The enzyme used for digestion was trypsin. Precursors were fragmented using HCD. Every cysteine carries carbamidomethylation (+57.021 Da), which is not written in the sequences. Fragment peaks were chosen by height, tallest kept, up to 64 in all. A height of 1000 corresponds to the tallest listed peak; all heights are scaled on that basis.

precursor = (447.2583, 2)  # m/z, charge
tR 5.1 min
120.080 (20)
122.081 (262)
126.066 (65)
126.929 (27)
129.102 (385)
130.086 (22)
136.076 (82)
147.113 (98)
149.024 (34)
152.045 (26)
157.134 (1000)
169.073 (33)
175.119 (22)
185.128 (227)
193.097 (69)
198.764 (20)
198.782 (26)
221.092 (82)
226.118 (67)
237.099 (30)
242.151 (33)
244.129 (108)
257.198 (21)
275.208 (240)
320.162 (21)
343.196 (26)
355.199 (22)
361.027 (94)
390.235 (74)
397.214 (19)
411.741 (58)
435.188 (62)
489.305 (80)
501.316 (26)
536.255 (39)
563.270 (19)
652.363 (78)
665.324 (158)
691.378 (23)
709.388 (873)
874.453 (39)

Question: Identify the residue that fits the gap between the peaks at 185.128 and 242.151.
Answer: The spacing of 57.023 matches glycine (G), whose residue mass is 57.021.

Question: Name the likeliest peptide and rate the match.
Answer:
1. AIGYVDKK	99%

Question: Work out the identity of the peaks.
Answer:
- 129.102: y1-H2O
- 130.086: y1-NH3
- 136.076: imm Y
- 147.113: y1
- 157.134: a2
- 185.128: b2
- 193.097: internal-GY-CO
- 221.092: internal-GY
- 242.151: b3
- 244.129: internal-DK
- 257.198: y2-H2O
- 275.208: y2
- 320.162: internal-GYV
- 343.196: internal-VDK
- 355.199: y6²⁺
- 390.235: y3
- 411.741: y7²⁺
- 435.188: internal-GYVD
- 489.305: y4
- 652.363: y5
- 691.378: y6-H2O
- 709.388: y6

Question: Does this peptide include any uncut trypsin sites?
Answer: 1, after K7.